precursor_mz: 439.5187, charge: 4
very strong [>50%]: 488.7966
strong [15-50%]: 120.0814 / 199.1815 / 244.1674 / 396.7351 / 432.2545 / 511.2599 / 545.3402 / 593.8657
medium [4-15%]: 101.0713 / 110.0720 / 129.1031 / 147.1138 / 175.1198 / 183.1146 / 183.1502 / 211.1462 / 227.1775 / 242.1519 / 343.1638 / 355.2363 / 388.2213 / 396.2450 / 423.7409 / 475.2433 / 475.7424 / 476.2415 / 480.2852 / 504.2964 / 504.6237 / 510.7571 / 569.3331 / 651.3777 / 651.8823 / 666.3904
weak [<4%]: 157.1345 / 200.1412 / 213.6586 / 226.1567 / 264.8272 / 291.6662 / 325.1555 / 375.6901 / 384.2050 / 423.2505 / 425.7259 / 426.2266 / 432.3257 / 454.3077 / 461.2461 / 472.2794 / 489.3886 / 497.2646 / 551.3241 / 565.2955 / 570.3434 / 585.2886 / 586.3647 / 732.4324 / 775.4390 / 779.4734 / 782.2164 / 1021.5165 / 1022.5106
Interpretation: IIQVDPLLAPLHNRR - 99%
Chemical formula: C79H135N25O20
Precursor error: +8.1 ppm
Bond coverage: 10 of 14
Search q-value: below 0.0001
Protein match: diguanylate cyclase (C3Y92_13185, A0A4P6HVH0)
Location: 181-195
Neutral mass: 1754.046 Da
Order not shown by the fragments: P10-L11, H12-R14
Fragment annotation: imm(Q) (101.0713), imm(H) (110.0720), y1 (175.1198), PL-CO internal (183.1502), a2 (199.1815), PL internal (211.1462), b2 (227.1775), IQ internal (242.1519), y6^3 (264.8272), y4^2 (291.6662), QVD internal (343.1638), b3 (355.2363), y6-NH3^2 (388.2213), y10^3 (396.2450), y6^2 (396.7351), y7-NH3^2 (423.7409), y7^2 (432.2545), b4 (454.3077), y8-NH3^2 (480.2852), y8^2 (488.7966), y9^2 (545.3402), b5-H2O (551.3241), y4-NH3 (565.2955), b5 (569.3331), y10^2 (593.8657), y11^2 (651.3777), y11^2 M+1 (651.8823), b6 (666.3904), y6-NH3 (775.4390), b7 (779.4734)

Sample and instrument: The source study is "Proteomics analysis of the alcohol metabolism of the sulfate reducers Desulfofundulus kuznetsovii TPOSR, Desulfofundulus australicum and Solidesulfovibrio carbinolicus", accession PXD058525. The sample: material: cells; genotype: wild type; treatment: electron donor: ethanol; dose: 20 mM; medium: sulfate basal medium with cobalt and vitamin B12; time: mid-exponential phase. The digestion used trypsin. Acquisition: HCD on Orbitrap Exploris 480.